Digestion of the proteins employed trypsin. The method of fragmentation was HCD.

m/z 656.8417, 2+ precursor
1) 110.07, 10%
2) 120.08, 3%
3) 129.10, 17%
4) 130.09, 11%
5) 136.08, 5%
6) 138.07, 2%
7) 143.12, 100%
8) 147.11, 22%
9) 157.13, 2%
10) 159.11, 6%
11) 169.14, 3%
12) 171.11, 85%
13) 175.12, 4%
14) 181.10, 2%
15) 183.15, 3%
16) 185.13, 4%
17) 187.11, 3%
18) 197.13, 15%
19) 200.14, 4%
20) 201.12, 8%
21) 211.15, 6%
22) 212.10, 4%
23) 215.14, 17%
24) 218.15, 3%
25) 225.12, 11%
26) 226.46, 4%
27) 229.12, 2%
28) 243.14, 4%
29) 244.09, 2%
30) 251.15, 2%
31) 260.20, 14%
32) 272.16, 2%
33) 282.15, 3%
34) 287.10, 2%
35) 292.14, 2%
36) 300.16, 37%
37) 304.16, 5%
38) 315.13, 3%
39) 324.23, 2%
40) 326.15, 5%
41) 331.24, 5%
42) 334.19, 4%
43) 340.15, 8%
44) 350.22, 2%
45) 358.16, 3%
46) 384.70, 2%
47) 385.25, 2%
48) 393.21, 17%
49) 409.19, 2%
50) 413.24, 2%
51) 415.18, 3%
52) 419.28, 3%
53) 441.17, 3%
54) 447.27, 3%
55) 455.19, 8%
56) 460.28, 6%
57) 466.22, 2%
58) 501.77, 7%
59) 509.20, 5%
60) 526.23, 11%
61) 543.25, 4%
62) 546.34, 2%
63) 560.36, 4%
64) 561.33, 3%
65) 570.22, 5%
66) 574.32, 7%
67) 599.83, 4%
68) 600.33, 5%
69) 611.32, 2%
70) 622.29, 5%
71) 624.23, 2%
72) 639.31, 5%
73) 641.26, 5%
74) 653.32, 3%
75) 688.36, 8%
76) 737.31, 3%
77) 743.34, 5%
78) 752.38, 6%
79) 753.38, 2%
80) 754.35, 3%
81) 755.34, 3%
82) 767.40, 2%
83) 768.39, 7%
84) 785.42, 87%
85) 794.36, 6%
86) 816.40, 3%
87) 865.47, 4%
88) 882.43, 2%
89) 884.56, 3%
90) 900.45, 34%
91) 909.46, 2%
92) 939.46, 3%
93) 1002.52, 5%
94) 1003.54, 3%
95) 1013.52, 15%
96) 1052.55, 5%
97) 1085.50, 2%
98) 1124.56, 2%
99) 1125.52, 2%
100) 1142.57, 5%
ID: GLEIDPNNEALK
Reliability: 99%
Elemental formula: C56H93N15O21; Error: +1.4 ppm; Bond coverage: 10 of 11; Precursor neutral mass: 1311.669 Da; Order taken from the database: G1-L2
Ions assigned: y1-18 129.10 | y1-17 130.09 | a2 143.12 | y1 147.11 | AL-28 internal 157.13 | b2 171.11 | AL internal 185.13 | ID-28 internal 201.12 | PN internal 212.10 | LE-28 internal 215.14 | LE-18 internal 225.12 | ID internal 229.12 | LE internal 243.14 | NE internal 244.09 | y2 260.20 | a3 272.16 | b3-18 282.15 | b3 300.16 | NEA internal 315.13 | PNN internal 326.15 | y3 331.24 | EID-18 internal 340.15 | EID internal 358.16 | y7-17(2+) 384.70 | a4 385.25 | y7(2+) 393.21 | b4 413.24 | y4 460.28 | PNNEA internal 526.23 | y5 574.32 | PNNEAL internal 639.31 | y6 688.36 | y7-18 767.40 | y7-17 768.39 | y7 785.42 | y8-18 882.43 | y8 900.45 | y9 1013.52 | y10-18 1124.56 | y10 1142.57